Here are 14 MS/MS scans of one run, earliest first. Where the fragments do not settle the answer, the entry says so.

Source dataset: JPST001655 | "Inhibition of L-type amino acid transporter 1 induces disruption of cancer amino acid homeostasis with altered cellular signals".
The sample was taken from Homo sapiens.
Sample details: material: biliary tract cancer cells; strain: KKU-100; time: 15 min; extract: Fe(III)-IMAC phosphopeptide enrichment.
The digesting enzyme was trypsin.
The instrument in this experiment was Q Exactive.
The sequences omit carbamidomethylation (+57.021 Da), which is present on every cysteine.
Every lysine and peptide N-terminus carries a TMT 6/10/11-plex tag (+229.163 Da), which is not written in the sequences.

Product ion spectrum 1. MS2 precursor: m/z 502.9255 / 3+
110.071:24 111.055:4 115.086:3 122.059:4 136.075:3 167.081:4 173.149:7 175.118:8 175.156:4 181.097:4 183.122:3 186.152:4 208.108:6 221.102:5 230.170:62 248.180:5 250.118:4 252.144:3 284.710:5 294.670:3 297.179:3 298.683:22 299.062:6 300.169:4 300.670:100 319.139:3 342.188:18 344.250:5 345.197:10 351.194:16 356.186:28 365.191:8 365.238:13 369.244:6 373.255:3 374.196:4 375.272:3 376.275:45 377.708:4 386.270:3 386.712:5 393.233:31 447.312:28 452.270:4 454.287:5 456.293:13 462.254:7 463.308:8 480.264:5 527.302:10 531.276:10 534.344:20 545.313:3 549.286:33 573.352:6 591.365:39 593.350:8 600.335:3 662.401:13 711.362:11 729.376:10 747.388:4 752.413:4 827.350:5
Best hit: YSS[Phospho]PTAGSAK
Confidence in the match: 0.98
Elemental formula: C57[13C]8H106N13[15N]2O23P | Monoisotopic mass: 1505.7533 Da | Residues whose order the peaks leave open: S3-T5
Fragment assignments: 136.075 [imm. Y], 230.170 [tag ion], 365.238 [a1], 376.275 [y1], 393.233 [b1], 447.312 [y2], 452.270 [a2], 462.254 [b2-H2O], 480.264 [b2], 534.344 [y3], 549.286 [b3-H3PO4], 573.352 [y4-H2O], 591.365 [y4], 662.401 [y5], 747.388 [b5-H3PO4], 827.350 [b5-H2O]

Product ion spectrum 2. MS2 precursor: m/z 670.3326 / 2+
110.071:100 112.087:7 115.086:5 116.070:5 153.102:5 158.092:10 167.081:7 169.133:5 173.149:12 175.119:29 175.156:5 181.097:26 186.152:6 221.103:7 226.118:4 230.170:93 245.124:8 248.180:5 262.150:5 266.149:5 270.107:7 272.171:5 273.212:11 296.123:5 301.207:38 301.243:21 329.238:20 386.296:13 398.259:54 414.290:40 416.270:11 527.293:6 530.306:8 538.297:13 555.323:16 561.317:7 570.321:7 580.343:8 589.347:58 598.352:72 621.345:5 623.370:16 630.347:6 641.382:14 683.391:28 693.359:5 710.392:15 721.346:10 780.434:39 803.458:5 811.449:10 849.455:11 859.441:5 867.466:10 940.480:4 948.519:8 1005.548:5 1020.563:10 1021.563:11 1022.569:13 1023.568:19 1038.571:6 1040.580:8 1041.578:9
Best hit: VS[Phospho]PQPM[Oxidation]ISR
Confidence in the match: 0.99
Elemental formula: C51[13C]4H96N14[15N]O19PS | Monoisotopic mass: 1338.6570 Da | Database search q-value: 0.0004 | Residues whose order the peaks leave open: S2-Q4, P5-I7
Fragment assignments: 112.087 [imm. R-NH3], 158.092 [y1-NH3], 175.119 [y1], 230.170 [tag ion], 245.124 [y2-NH3], 262.150 [y2], 301.243 [a1], 329.238 [b1], 398.259 [b2-H3PO4], 555.323 [y5-CH4SO], 621.345 [precursor-H3PO4²⁺], 623.370 [b4-H3PO4], 721.346 [b4], 780.434 [y7-CH4SO], 867.466 [b6-H3PO4]

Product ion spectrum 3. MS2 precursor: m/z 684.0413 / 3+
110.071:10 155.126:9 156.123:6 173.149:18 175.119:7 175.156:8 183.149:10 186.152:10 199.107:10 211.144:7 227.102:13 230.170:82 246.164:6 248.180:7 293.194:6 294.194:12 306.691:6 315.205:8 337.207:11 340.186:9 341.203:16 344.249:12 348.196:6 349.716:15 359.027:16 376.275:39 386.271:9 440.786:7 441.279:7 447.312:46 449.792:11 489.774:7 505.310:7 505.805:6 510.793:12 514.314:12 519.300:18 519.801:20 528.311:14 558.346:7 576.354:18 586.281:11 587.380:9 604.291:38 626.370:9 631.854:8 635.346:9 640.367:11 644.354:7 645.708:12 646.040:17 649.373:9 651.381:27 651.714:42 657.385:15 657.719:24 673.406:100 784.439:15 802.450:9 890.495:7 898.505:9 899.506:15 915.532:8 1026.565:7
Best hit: RSRS[Phospho]PLELEPEAK
Confidence in the match: 0.98
Elemental formula: C80[13C]8H151N22[15N]2O29P | Monoisotopic mass: 2049.1026 Da | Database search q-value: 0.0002 | Residues whose order the peaks leave open: S2-R3, S4-E7
Fragment assignments: 230.170 [tag ion], 306.691 [b3-NH3²⁺], 315.205 [b3²⁺], 337.207 [y4²⁺], 340.186 [internal-PLE], 349.716 [b4-H3PO4²⁺], 376.275 [y1], 386.271 [b1], 447.312 [y2], 519.300 [b7-H3PO4²⁺], 519.801 [b7-H3PO4²⁺ 13C], 558.346 [y3-H2O], 576.354 [y3], 640.367 [b9-H3PO4²⁺], 651.381 [precursor-H3PO4³⁺], 651.714 [precursor-H3PO4³⁺ 13C], 673.406 [y4], 784.439 [y5-H2O], 802.450 [y5], 898.505 [y6-NH3], 915.532 [y6], 1026.565 [y7-H2O]

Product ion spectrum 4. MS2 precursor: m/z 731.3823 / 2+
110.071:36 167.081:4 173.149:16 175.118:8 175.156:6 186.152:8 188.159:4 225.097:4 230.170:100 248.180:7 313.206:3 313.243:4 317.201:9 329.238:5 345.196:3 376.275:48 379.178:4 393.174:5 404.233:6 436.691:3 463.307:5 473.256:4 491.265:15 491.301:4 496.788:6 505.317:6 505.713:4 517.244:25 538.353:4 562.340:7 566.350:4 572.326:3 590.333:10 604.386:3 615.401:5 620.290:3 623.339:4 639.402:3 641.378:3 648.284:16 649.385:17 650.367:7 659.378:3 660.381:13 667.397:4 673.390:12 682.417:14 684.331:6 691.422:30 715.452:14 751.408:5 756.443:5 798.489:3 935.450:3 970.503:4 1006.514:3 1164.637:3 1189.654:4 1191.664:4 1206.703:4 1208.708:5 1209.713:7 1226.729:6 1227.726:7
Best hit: SSSVT[Phospho]SIDK
Confidence in the match: 0.95
Elemental formula: C53[13C]8H107N12[15N]2O24P | Monoisotopic mass: 1460.7529 Da | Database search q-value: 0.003 | Residues whose order the peaks leave open: none
Fragment assignments: 230.170 [tag ion], 317.201 [b1], 376.275 [y1], 404.233 [b2], 473.256 [b3-H2O], 491.265 [b3], 491.301 [y2], 562.340 [a4], 572.326 [b4-H2O], 590.333 [b4], 604.386 [y3], 691.422 [y4]

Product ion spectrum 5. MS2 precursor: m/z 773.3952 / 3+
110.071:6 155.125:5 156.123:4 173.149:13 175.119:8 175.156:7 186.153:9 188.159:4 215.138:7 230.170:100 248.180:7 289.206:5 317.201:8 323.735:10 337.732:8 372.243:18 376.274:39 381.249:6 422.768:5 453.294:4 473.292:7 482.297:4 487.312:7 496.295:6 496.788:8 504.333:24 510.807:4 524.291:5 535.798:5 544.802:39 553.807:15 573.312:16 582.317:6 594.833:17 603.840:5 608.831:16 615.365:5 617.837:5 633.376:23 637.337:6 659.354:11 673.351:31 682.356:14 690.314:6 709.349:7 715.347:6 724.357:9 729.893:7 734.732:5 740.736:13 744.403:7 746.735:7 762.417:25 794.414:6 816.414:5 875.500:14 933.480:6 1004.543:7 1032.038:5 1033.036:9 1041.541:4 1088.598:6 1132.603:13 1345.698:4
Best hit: SKS[Phospho]TEDGAELEEQK
Confidence in the match: 0.70
Other contenders: SKST[Phospho]EDGAELEEQK - 0.25
Fragment assignments, taking the likeliest candidate: 230.170 [tag ion], 289.206 [a1], 317.201 [b1], 337.732 [b2²⁺], 372.243 [b3-H3PO4²⁺], 376.274 [y1], 422.768 [b4-H3PO4²⁺], 504.333 [y2], 544.802 [b6-H3PO4²⁺], 573.312 [b7-H3PO4²⁺], 608.831 [b8-H3PO4²⁺], 615.365 [y3-H2O], 633.376 [y3], 673.351 [b9-H3PO4²⁺], 729.893 [b10-H3PO4²⁺], 740.736 [precursor-H3PO4³⁺], 744.403 [y4-H2O], 762.417 [y4], 794.414 [b11-H3PO4²⁺], 875.500 [y5], 1004.543 [y6], 1088.598 [b6-H3PO4], 1132.603 [y8], 1345.698 [b9-H3PO4]

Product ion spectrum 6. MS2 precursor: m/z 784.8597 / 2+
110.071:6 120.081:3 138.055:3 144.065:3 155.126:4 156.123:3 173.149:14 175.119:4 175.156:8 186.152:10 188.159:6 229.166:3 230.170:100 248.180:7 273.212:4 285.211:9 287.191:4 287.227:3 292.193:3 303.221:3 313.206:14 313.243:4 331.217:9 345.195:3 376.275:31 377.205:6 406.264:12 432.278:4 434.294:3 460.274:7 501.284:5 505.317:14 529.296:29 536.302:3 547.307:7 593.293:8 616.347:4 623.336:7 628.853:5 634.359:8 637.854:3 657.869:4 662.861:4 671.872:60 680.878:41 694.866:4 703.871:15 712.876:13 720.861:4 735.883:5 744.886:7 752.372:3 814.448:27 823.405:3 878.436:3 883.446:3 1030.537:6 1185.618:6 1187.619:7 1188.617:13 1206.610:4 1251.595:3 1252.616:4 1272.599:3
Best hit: M[Oxidation]FS[Phospho]PM[Oxidation]EEK
Confidence in the match: 0.90
Elemental formula: C59[13C]8H108N11[15N]2O23PS2 | Monoisotopic mass: 1567.7069 Da | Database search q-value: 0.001 | Residues whose order the peaks leave open: F2-M5
Fragment assignments: 120.081 [imm. F], 230.170 [tag ion], 376.275 [y1], 377.205 [b1], 460.274 [b2-CH4SO], 505.317 [y2], 593.293 [b3-H3PO4], 616.347 [y3-H2O], 634.359 [y3], 814.448 [y5-CH4SO]

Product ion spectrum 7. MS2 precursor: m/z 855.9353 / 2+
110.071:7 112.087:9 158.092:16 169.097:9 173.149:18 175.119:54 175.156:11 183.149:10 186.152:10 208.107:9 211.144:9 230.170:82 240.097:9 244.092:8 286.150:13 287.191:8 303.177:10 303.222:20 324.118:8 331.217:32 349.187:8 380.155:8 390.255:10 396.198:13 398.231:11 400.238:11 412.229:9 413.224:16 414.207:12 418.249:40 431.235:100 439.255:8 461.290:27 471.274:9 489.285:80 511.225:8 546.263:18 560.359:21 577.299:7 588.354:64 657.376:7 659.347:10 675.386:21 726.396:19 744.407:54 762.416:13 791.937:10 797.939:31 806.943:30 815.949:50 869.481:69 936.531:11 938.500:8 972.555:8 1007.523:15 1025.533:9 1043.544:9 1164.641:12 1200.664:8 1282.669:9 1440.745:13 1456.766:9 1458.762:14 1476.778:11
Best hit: TSAVSS[Phospho]PLLDQQR
Confidence in the match: 0.99
Elemental formula: C66[13C]4H121N19[15N]O27P | Monoisotopic mass: 1709.8552 Da | Residues whose order the peaks leave open: P7-L8
Fragment assignments: 112.087 [imm. R-NH3], 158.092 [y1-NH3], 175.119 [y1], 183.149 [internal-PL-CO], 211.144 [internal-PL], 230.170 [tag ion], 244.092 [internal-DQ], 286.150 [y2-NH3], 303.177 [y2], 303.222 [a1], 331.217 [b1], 390.255 [a2], 400.238 [b2-H2O], 413.224 [y3-H2O], 414.207 [y3-NH3], 418.249 [b2], 431.235 [y3], 439.255 [internal-PLLD], 461.290 [a3], 471.274 [b3-H2O], 489.285 [b3], 546.263 [y4], 560.359 [a4], 588.354 [b4], 657.376 [b5-H2O], 659.347 [y5], 675.386 [b5], 744.407 [b6-H3PO4], 806.943 [precursor-H3PO4²⁺], 869.481 [y7], 938.500 [y8-H3PO4], 1025.533 [y9-H3PO4], 1282.669 [y12-H3PO4]

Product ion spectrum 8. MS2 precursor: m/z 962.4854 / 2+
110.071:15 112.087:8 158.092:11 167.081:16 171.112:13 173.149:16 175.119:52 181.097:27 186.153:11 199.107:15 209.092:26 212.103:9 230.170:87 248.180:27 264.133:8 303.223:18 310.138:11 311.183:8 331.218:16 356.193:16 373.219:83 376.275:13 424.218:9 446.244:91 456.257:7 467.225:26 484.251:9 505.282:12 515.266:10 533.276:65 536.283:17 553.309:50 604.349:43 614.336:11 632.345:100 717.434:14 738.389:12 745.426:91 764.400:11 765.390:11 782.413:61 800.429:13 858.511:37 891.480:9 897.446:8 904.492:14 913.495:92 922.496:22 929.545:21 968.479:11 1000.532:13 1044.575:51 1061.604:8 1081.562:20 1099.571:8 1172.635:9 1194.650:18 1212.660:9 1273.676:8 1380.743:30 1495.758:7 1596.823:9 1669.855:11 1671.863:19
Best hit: TDSVIIADQTPT[Phospho]PTR
Confidence in the match: 0.99
Elemental formula: C76[13C]4H136N20[15N]O31P | Monoisotopic mass: 1922.9553 Da | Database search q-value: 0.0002 | Residues whose order the peaks leave open: P11-T12, P13-T14
Fragment assignments: 112.087 [imm. R-NH3], 158.092 [y1-NH3], 171.112 [internal-TP-CO], 175.119 [y1], 181.097 [internal-TP-H2O], 199.107 [internal-TP], 230.170 [tag ion], 303.223 [a1], 331.218 [b1], 356.193 [y3-NH3], 373.219 [y3], 446.244 [b2], 456.257 [y4-H3PO4], 505.282 [a3], 515.266 [b3-H2O], 533.276 [b3], 553.309 [y5-H3PO4], 604.349 [a4], 614.336 [b4-H2O], 632.345 [b4], 717.434 [a5], 745.426 [b5], 782.413 [y7-H3PO4], 858.511 [b6], 897.446 [y8-H3PO4], 913.495 [precursor-H3PO4²⁺], 929.545 [b7], 968.479 [y9-H3PO4], 1044.575 [b8], 1081.562 [y10-H3PO4], 1172.635 [b9], 1194.650 [y11-H3PO4], 1273.676 [b10], 1380.743 [y13-H3PO4]

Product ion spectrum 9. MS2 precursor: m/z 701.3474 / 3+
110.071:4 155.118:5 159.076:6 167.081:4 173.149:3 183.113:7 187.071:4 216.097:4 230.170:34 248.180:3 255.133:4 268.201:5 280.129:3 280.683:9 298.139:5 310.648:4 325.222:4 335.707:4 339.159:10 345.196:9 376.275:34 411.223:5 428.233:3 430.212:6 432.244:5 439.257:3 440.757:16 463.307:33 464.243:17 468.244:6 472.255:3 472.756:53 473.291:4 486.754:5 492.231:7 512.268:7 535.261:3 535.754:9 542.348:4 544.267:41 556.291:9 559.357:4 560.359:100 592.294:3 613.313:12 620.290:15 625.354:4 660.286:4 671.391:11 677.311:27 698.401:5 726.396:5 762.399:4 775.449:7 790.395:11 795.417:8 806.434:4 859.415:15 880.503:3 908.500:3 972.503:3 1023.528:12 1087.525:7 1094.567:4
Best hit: DM[Oxidation]QGLS[Phospho]LDAASQPSK
Confidence in the match: 0.99
Elemental formula: C79[13C]8H147N20[15N]2O33PS | Monoisotopic mass: 2101.0168 Da | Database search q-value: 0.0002 | Residues whose order the peaks leave open: S6-A10, S11-Q12
Fragment assignments: 159.076 [internal-AS], 187.071 [internal-DA], 216.097 [internal-SQ], 230.170 [tag ion], 280.683 [y3²⁺], 335.707 [y4-H2O²⁺], 345.196 [b1], 376.275 [y1], 428.233 [b2-CH4SO], 463.307 [y2], 492.231 [b2], 542.348 [y3-H2O], 556.291 [b3-CH4SO], 560.359 [y3], 592.294 [a3], 613.313 [b4-CH4SO], 620.290 [b3], 660.286 [b4-NH3], 671.391 [y4-NH3], 677.311 [b4], 726.396 [b5-CH4SO], 762.399 [a5], 775.449 [y5], 790.395 [b5], 859.415 [b6-H3PO4], 972.503 [b7-H3PO4], 1087.525 [b8-H3PO4]

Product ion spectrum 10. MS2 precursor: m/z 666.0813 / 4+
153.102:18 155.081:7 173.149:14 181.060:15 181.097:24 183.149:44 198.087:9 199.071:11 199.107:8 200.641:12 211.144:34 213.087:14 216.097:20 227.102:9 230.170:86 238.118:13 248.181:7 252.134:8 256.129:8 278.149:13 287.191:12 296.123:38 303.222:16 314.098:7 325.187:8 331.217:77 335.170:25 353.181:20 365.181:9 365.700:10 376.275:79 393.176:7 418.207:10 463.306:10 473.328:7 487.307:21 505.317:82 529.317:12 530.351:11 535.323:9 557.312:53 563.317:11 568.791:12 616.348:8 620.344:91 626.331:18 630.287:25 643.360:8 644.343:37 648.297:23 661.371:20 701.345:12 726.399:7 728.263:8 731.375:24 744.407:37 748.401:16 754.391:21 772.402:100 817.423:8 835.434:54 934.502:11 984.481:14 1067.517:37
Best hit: TPESQPDT[Phospho]PPGTPLVSQDEK
Confidence in the match: 0.80
Other contenders: TPESQPDTPPGT[Phospho]PLVSQDEK - 0.20
Fragment assignments, taking the likeliest candidate: 155.081 [internal-PG], 181.097 [internal-TP-H2O], 183.149 [internal-PL-CO], 198.087 [internal-SQ-H2O], 199.107 [internal-TP], 211.144 [internal-PL], 213.087 [internal-PD], 216.097 [internal-SQ], 227.102 [internal-PE], 230.170 [tag ion], 238.118 [internal-PGT-H2O], 252.134 [internal-PPG], 256.129 [internal-PGT], 303.222 [a1], 331.217 [b1], 353.181 [internal-PPGT], 365.700 [y4-H2O²⁺], 376.275 [y1], 487.307 [y2-H2O], 505.317 [y2], 529.317 [a3], 557.312 [b3], 563.317 [internal-PPGTPL], 616.348 [a4], 620.344 [y3], 626.331 [b4-H2O], 644.343 [b4], 731.375 [y4-NH3], 744.407 [a5], 748.401 [y4], 754.391 [b5-H2O], 772.402 [b5], 817.423 [y5-H2O], 835.434 [y5], 934.502 [y6], 984.481 [b7], 1067.517 [b8-H3PO4]

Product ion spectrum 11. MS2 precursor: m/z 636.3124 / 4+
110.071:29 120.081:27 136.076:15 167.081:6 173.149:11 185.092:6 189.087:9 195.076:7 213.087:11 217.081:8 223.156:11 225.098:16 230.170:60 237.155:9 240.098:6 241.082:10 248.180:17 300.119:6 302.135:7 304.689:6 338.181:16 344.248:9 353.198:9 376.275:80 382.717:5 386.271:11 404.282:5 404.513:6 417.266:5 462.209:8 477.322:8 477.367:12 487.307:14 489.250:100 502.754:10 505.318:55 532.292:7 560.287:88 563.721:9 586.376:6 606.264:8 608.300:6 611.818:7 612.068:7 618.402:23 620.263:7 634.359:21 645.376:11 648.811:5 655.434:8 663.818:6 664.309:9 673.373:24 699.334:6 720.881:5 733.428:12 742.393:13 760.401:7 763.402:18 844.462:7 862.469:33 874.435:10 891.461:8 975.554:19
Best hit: GSDALSET[Phospho]SSVSHIEDLEK
Confidence in the match: 0.25
Other contenders: GSDALSETS[Phospho]SVSHIEDLEK - 0.25; GSDALSETSS[Phospho]VSHIEDLEK - 0.25; GSDALSETSSVS[Phospho]HIEDLEK - 0.20
Fragment assignments, taking the likeliest candidate: 110.071 [imm. H], 189.087 [internal-SE-CO], 217.081 [internal-SE], 225.098 [internal-SH], 230.170 [tag ion], 338.181 [internal-SHI], 376.275 [y1], 487.307 [y2-H2O], 489.250 [b3], 505.318 [y2], 532.292 [a4], 560.287 [b4], 611.818 [precursor-H3PO4⁴⁺], 612.068 [precursor-H3PO4⁴⁺ 13C], 618.402 [y3], 645.376 [a5], 673.373 [b5], 733.428 [y4], 742.393 [b6-H2O], 760.401 [b6], 844.462 [y5-H2O], 862.469 [y5], 975.554 [y6]

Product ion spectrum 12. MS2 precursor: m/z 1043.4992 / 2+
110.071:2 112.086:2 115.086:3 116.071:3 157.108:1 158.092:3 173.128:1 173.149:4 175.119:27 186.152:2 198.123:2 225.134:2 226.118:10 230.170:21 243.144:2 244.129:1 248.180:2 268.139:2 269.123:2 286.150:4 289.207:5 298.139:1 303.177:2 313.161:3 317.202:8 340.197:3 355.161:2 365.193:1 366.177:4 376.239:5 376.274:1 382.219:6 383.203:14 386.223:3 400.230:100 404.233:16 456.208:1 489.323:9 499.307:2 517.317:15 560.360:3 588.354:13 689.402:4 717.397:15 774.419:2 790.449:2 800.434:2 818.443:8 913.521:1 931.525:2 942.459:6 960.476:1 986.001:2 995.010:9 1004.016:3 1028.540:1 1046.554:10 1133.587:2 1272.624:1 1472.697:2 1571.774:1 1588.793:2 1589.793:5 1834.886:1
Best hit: SSLAETLDST[Phospho]GSLDPQR
Confidence in the match: 0.45
Other contenders: SSLAETLDSTGS[Phospho]LDPQR - 0.45
Fragment assignments, taking the likeliest candidate: 112.086 [imm. R-NH3], 157.108 [y1-H2O], 158.092 [y1-NH3], 175.119 [y1], 198.123 [internal-PQ-CO], 226.118 [internal-PQ], 230.170 [tag ion], 286.150 [y2-NH3], 289.207 [a1], 303.177 [y2], 317.202 [b1], 376.239 [a2], 382.219 [y3-H2O], 383.203 [y3-NH3], 386.223 [b2-H2O], 400.230 [y3], 404.233 [b2], 489.323 [a3], 499.307 [b3-H2O], 517.317 [b3], 560.360 [a4], 588.354 [b4], 689.402 [a5], 717.397 [b5], 790.449 [a6], 800.434 [b6-H2O], 818.443 [b6], 913.521 [b7-H2O], 931.525 [b7], 942.459 [y9-H3PO4], 1028.540 [b8-H2O], 1046.554 [b8], 1133.587 [b9], 1588.793 [b14-H3PO4]

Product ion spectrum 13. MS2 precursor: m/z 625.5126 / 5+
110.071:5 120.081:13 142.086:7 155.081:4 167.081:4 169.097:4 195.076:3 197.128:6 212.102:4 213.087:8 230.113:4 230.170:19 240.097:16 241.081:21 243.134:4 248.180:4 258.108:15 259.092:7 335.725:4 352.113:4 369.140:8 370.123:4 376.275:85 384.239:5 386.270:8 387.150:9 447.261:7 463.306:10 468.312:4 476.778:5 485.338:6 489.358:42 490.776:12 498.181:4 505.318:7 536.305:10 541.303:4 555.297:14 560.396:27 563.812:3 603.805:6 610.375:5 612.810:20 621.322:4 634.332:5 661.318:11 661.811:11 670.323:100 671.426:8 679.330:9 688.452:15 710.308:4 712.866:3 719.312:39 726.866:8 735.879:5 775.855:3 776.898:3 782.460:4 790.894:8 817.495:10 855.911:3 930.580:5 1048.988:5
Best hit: RVPGQGS[Phospho]SEDDLQEEEQIEQAIK
Confidence in the match: 0.85
Other contenders: RVPGQGSS[Phospho]EDDLQEEEQIEQAIK - 0.15
Elemental formula: C122[13C]8H214N33[15N]2O51P | Monoisotopic mass: 3122.5175 Da | Residues whose order the peaks leave open: P3-Q5, G6-D11, Q13-Q17
Fragment assignments, taking the likeliest candidate: 155.081 [internal-PG], 197.128 [internal-VP], 230.113 [internal-QE-CO], 230.170 [tag ion], 240.097 [internal-QE-H2O], 241.081 [internal-EE-H2O], 243.134 [internal-IE], 258.108 [internal-QE], 259.092 [internal-EE], 369.140 [internal-QEE-H2O], 376.275 [y1], 384.239 [b5²⁺], 386.270 [b1], 387.150 [internal-QEE], 447.261 [b7-H3PO4²⁺], 468.312 [b2-NH3], 485.338 [b2], 489.358 [y2], 490.776 [b8-H3PO4²⁺], 555.297 [b9-H3PO4²⁺], 560.396 [y3], 612.810 [b10-H3PO4²⁺], 670.323 [b11-H3PO4²⁺], 671.426 [y4-NH3], 688.452 [y4], 710.308 [b11-H2O²⁺], 719.312 [b11²⁺], 726.866 [b12-H3PO4²⁺], 775.855 [b12²⁺], 790.894 [b13-H3PO4²⁺], 817.495 [y5], 930.580 [y6]

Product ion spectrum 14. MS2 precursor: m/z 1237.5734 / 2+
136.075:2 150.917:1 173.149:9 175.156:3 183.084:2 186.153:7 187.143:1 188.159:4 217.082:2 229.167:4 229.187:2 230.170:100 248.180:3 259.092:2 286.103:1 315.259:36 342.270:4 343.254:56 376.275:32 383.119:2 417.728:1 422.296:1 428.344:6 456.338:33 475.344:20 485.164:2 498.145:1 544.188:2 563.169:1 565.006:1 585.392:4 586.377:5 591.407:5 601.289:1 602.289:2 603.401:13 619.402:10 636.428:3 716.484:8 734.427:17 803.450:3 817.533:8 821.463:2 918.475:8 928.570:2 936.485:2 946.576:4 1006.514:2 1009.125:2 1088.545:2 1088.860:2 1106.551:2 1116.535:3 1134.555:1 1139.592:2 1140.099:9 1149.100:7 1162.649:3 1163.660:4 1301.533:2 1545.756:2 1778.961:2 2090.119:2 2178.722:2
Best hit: IIYDSDS[Phospho]ES[Phospho]EETLQVK
Confidence in the match: 0.95
Elemental formula: C95[13C]8H168N20[15N]2O43P2 | Monoisotopic mass: 2473.1320 Da | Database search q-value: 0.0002 | Residues whose order the peaks leave open: S7-E10
Fragment assignments: 136.075 [imm. Y], 230.170 [tag ion], 259.092 [internal-EE], 315.259 [a1], 343.254 [b1], 376.275 [y1], 428.344 [a2], 456.338 [b2], 475.344 [y2], 585.392 [y3-H2O], 586.377 [y3-NH3], 591.407 [a3], 603.401 [y3], 619.402 [b3], 716.484 [y4], 734.427 [b4], 803.450 [b5-H2O], 817.533 [y5], 821.463 [b5], 918.475 [b6-H2O], 928.570 [y6-H2O], 936.485 [b6], 946.576 [y6], 1134.555 [b8-H3PO4]